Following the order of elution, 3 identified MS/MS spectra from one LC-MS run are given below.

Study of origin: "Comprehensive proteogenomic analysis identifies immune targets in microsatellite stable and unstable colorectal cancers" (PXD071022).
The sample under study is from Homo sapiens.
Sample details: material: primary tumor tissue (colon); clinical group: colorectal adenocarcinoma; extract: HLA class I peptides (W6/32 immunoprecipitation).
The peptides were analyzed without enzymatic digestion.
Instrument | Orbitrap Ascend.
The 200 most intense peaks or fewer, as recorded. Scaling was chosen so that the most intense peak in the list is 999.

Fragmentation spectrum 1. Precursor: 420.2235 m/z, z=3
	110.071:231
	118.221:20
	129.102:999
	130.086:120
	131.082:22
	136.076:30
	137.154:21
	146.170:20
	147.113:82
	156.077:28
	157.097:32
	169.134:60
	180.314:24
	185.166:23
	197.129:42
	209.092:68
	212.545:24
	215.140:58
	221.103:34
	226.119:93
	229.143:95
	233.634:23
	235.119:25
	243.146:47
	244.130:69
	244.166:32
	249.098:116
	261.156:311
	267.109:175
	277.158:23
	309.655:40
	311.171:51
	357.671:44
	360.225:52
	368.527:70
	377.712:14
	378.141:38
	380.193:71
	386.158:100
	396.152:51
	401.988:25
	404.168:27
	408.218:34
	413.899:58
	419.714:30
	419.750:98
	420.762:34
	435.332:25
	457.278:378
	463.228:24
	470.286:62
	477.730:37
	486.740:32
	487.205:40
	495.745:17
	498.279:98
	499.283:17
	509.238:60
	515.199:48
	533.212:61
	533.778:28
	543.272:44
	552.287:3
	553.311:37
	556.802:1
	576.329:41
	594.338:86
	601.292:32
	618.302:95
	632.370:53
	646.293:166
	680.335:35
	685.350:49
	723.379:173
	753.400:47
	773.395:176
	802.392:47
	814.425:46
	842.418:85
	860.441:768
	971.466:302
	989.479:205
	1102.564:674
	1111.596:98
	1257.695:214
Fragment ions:
147.113  y(1) +K
261.156  y(2) +N
131.082  y(2)²⁺
360.225  y(3) +V
457.278  y(4) +P
229.143  y(4)²⁺
594.338  y(5) +H
723.379  y(6) +E
860.441  y(7) +H
989.479  y(8) +E
1102.564  y(9) +I
157.097  b(2) +GV
802.392  b(7)
130.086  y(1)-NH3
243.146  y(2)-H2O
244.130  y(2)-NH3
971.466  y(8)-H2O
543.272  y(9)-NH3²⁺
129.102  a(2)
169.134  int(PV-CO)
197.129  int(PV)
235.119  int(HP)
249.098  int(EH-H2O)
267.109  int(EH)
311.171  int(PVN)
378.141  int(EHE-H2O)
380.193  int(IEH)
386.158  int(HEH-H2O)
396.152  int(EHE)
404.168  int(HEH)
463.228  int(EHPV)
509.238  int(IEHE)
533.212  int(EHEH)
110.071  imm H
Proposed peptides: {"GVIEHEHPVNK": "firm"}
Matched intensity: 69% | Observed mass: 1257.649 Da

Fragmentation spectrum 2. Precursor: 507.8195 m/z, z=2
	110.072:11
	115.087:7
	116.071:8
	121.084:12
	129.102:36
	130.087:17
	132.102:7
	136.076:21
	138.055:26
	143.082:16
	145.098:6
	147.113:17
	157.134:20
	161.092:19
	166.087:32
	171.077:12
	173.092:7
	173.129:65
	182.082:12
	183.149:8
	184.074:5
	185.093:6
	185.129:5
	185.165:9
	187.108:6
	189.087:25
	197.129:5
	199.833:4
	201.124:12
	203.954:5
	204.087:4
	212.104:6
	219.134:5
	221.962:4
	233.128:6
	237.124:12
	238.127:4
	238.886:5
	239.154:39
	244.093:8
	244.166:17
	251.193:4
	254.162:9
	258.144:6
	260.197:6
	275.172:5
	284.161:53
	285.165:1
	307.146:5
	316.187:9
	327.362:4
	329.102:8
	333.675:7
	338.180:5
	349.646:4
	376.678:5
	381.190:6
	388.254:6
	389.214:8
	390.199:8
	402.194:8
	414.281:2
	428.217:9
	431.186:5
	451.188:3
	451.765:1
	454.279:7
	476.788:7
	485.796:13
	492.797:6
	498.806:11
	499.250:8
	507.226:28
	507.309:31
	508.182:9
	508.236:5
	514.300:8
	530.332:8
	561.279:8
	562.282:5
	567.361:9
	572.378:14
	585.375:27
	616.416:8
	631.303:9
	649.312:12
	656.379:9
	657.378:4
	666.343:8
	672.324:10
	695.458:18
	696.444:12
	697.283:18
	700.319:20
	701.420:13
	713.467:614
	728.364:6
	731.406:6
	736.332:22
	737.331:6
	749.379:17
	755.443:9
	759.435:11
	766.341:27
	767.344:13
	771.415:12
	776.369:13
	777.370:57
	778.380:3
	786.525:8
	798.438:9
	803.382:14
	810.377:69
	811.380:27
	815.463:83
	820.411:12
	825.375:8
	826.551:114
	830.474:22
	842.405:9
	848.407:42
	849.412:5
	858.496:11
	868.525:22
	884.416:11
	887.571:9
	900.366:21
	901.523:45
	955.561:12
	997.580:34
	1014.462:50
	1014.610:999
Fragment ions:
147.113  y(1) +K
260.197  y(2) +L
616.416  y(5) +RIS
713.467  y(6) +P
826.551  y(7) +L
189.087  b(2) +ST
755.443  b(7)
868.525  b(8) +L
129.102  y(1)-H2O
130.087  y(1)-NH3
695.458  y(6)-H2O
696.444  y(6)-NH3
171.077  b(2)-H2O
284.161  b(3)-H2O
161.092  a(2)
454.279  int(PRIS)
567.361  int(PRISL)
285.165  b(3)-H2O iso1
Proposed peptides: {"STLPRISLK": "good"}
Matched intensity: 28% | Observed mass: 1013.624 Da

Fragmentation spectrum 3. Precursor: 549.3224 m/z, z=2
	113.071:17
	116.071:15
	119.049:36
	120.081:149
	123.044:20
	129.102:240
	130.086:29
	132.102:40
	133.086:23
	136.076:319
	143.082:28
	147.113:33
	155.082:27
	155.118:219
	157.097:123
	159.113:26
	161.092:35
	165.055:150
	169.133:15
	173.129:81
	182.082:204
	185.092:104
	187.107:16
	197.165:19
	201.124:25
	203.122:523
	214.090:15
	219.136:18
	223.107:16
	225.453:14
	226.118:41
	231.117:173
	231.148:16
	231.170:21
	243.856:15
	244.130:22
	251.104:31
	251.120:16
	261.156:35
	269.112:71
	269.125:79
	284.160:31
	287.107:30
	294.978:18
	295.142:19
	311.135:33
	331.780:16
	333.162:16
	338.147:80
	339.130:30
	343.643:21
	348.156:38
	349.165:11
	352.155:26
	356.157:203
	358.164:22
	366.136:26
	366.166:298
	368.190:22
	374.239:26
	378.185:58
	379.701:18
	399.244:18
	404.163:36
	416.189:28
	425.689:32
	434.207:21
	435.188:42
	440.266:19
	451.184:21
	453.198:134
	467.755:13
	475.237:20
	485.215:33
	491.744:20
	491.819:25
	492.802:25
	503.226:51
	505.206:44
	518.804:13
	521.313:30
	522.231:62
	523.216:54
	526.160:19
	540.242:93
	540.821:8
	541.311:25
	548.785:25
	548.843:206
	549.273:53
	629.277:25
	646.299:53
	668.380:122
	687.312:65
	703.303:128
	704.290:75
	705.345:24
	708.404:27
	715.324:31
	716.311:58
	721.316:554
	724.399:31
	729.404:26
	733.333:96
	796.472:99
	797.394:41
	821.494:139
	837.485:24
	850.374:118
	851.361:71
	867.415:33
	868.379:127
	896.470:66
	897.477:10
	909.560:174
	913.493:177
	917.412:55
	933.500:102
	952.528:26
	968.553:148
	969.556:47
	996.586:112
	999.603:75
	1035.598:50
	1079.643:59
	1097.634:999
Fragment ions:
147.113  y(1) +K
261.156  y(2) +N
374.239  y(3) +L
521.313  y(4) +F
668.380  y(5) +F
796.472  y(6) +K
909.560  y(7) +L
996.586  y(8) +S
724.399  b(6)
837.485  b(7) +L
129.102  y(1)-H2O
130.086  y(1)-NH3
244.130  y(2)-NH3
284.160  b(3)-H2O
467.755  b(8)-NH3²⁺
161.092  a(2)
1097.634  precursor
120.081  imm F
Proposed peptides: {"TSLKFFLNK": "good"}
Matched intensity: 23% | Observed mass: 1096.630 Da
Likely interfering peptide: VMFPGNSPSY [z=2] - y(1) 182.082, b(2) 231.117, y(2) 269.112, y(3) 366.166, b(3) 378.185, y(4) 453.198, b(4) 475.237, b(6) 646.299, y(7) 721.316, b(7) 733.333, y(8) 868.379